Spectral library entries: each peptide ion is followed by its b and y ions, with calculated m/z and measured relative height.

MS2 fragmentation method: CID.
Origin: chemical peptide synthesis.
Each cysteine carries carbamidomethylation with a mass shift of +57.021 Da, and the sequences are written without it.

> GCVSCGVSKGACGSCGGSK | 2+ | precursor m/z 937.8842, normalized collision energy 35
291.166	1	y3
317.128	3	b3
348.188	6	y4
404.160	6	b4
442.173	1	y9^2
468.207	2	b9^2
508.218	9	y5
532.237	3	b11^2
564.190	4	b5
578.248	2	y12^2
595.250	7	y6
612.252	2	b12^2
621.212	5	b6
627.782	1	y13^2
652.272	24	y7
656.293	4	y14^2
684.279	4	b14^2
720.280	14	b7
736.308	19	y15^2
764.294	2	b15^2
779.824	48	y16^2
792.805	2	b16^2
807.312	8	b8
812.303	34	y8
821.315	2	b17^2
829.358	27	y17^2
864.831	9	b18^2
883.340	38	y9
909.374	6	y18^2
940.361	7	y10
992.429	8	b10
1063.466	19	b11
1068.456	30	y11
1155.488	100	y12
1223.497	13	b12
1254.557	11	y13
1280.518	4	b13
1311.578	33	y14
1367.550	5	b14
1471.609	13	y15
1527.581	7	b15
1558.641	18	y16
1584.602	2	b16
1641.624	4	b17
1657.709	3	y17
1728.656	3	b18

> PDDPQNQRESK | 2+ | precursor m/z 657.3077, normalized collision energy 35
213.087	1	b2
234.145	5	y2
324.177	1	y5^2
328.114	18	b3
363.187	1	y3
381.199	1	y6^2
425.167	1	b4
445.228	1	y7^2
476.218	1	b8^2
493.754	100	y8^2
519.289	3	y4
540.739	2	b9^2
551.268	48	y9^2
553.225	2	b5
584.255	3	b10^2
608.781	6	y10^2
667.268	1	b6
761.390	5	y6
795.327	2	b7
889.449	1	y7
951.428	2	b8
986.501	27	y8
1080.470	8	b9
1101.528	1	y9
1167.503	1	b10
1216.555	1	y10

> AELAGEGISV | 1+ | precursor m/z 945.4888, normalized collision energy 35
314.171	1	b3
375.224	3	y4
385.208	3	b4
442.230	2	b5
504.266	3	y5
561.288	7	y6
571.272	13	b6
628.294	12	b7
632.325	8	y7
741.378	100	b8
745.409	10	y8
828.410	63	b9
874.452	1	y9

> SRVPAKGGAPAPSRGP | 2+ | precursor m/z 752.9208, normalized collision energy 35
244.140	25	b2
343.209	10	b3
461.267	2	b10^2
497.775	2	y11^2
513.278	26	y5
533.294	9	y12^2
545.312	10	b12^2
581.820	28	y13^2
584.315	2	y6
588.828	2	b13^2
631.354	3	y14^2
639.394	18	b6
666.878	100	b14^2
681.368	89	y7
696.415	16	b7
709.405	16	y15^2
753.437	16	b8
809.426	9	y9
824.474	24	b9
866.448	30	y10
921.526	3	b10
992.564	30	b11
994.543	14	y11
1065.580	6	y12
1162.633	73	y13
1176.648	5	b13
1261.701	31	y14

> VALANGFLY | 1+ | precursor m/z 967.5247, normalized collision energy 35
284.197	2	b3
295.165	2	y2
355.234	2	b4
442.234	1	y3
469.277	8	b5
499.255	2	y4
526.298	1	b6
613.298	16	y5
673.367	53	b7
684.335	24	y6
786.451	100	b8
797.419	35	y7
868.456	1	y8

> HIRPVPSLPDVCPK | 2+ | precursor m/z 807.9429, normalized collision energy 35
244.166	11	y2
251.150	1	b2
394.232	1	b7^2
404.196	12	y3
407.251	7	b3
450.774	2	b8^2
458.234	2	y8^2
499.301	2	b9^2
503.265	47	y4
504.304	9	b4
506.760	1	y9^2
556.814	10	b10^2
603.373	9	b5
604.821	3	y11^2
606.348	9	b11^2
618.292	3	y5
682.871	5	y12^2
686.364	19	b12^2
700.425	8	b6
715.344	28	y6
734.890	3	b13^2
739.413	7	y13^2
787.457	9	b7
828.428	3	y7
900.541	35	b8
915.460	1	y8
997.594	2	b9
1012.513	9	y9
1112.621	100	b10
1208.634	16	y11
1211.690	22	b11
1364.735	2	y12
1371.720	11	b12
1468.773	1	b13
1477.820	1	y13

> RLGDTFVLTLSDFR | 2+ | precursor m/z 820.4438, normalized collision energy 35
270.192	1	b2
322.187	55	y2
327.214	1	b3
395.216	1	b7^2
426.235	1	y7^2
437.214	1	y3
442.241	30	b4
475.769	1	y8^2
502.282	1	b9^2
524.246	1	y4
543.289	2	b5
549.303	1	y9^2
599.827	1	y10^2
602.340	1	b11^2
637.330	1	y5
657.340	1	y11^2
659.854	1	b12^2
685.851	2	y12^2
690.357	2	b6
738.378	1	y6
742.393	1	y13^2
789.425	8	b7
851.462	2	y7
902.509	5	b8
950.531	2	y8
1003.557	2	b9
1097.599	2	y9
1116.641	4	b10
1198.647	42	y10
1203.673	2	b11
1313.674	1	y11
1318.700	100	b12
1370.695	2	y12
1465.769	3	b13
1483.779	2	y13

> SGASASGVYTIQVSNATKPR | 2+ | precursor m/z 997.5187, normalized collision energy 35
374.167	2	b5
400.267	8	y3
461.199	1	b6
501.314	8	y4
518.221	2	b7
557.322	1	y10^2
572.352	10	y5
617.289	9	b8
686.394	16	y6
689.378	6	y12^2
738.912	4	y13^2
773.426	69	y7
780.352	8	b9
810.939	22	y15^2
861.936	1	b18^2
872.495	44	y8
881.400	8	b10
889.973	16	y17^2
910.463	1	b19^2
925.492	7	y18^2
954.003	3	y19^2
1000.553	3	y9
1113.637	37	y10
1122.543	6	b12
1214.685	62	y11
1221.611	13	b13
1308.643	2	b14
1377.749	100	y12
1422.686	2	b15
1476.817	12	y13
1493.723	5	b16
1533.838	18	y14
1594.771	3	b17
1620.870	13	y15
1691.907	2	y16
1722.866	11	b18
1778.940	1	y17
1819.918	1	b19

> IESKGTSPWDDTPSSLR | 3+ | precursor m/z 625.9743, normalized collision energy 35
231.637	1	y4^2
243.134	12	b2
258.145	1	b5^2
280.164	14	y5^2
288.203	1	y2
330.687	4	y6^2
352.185	1	b7^2
375.235	5	y3
388.201	1	y7^2
400.711	3	b8^2
445.714	2	y8^2
458.261	1	b4
462.267	9	y4
493.751	15	b9^2
515.282	1	b5
538.754	1	y9^2
551.264	35	b10^2
559.320	100	y5
587.280	31	y10^2
608.778	31	b11^2
616.330	17	b6
630.796	1	y11^2
659.302	82	b12^2
660.367	24	y6
681.320	1	y12^2
703.362	19	b7
707.828	5	b13^2
709.831	2	y13^2
751.344	2	b14^2
775.394	23	y7
794.860	2	b15^2
800.415	4	b8
817.394	55	y15^2
851.402	2	b16^2
881.916	8	y16^2
890.421	23	y8
986.494	6	b9
1076.501	4	y9
1101.521	4	b10
1173.553	1	y10
1216.548	2	b11
1317.596	7	b12

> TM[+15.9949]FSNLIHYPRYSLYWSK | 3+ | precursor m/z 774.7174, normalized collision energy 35
234.145	5	y2
249.090	7	b2
292.147	1	y4^2
392.205	2	y6^2
396.159	6	b3
420.224	10	y3
480.734	6	b8^2
483.191	4	b4
562.266	3	b9^2
583.287	11	y4
597.234	23	b5
600.314	40	y9^2
610.792	10	b10^2
681.846	52	y10^2
688.843	14	b11^2
696.372	11	y5
710.318	21	b6
750.375	65	y11^2
770.374	1	b12^2
806.917	42	y12^2
813.890	5	b13^2
823.402	7	b7
863.459	30	y13^2
870.432	6	b14^2
920.481	40	y14^2
946.467	13	y7
951.964	15	b15^2
960.461	21	b8
963.997	100	y15^2
1045.004	10	b16^2
1088.520	24	b17^2
1102.568	3	y8
1111.049	10	y17^2
1123.524	6	b9
1199.621	8	y9
1220.577	2	b10
1362.684	6	y10
1376.678	1	b11
1499.743	3	y11
1612.827	1	y12
1725.911	1	y13

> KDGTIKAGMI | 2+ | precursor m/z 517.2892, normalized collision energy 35
244.129	15	b2
258.145	1	b5^2
260.152	9	y5^2
263.142	7	y2
301.151	4	b3
316.694	1	y6^2
320.164	2	y3
322.192	1	b6^2
367.217	3	y7^2
386.222	14	b8^2
391.201	6	y4
395.728	28	y8^2
402.198	5	b4
451.742	86	b9^2
453.242	6	y9^2
519.296	1	y5
632.380	16	y6
643.377	23	b6
714.414	8	b7
733.428	5	y7
771.436	14	b8
790.449	62	y8
902.476	13	b9
905.476	100	y9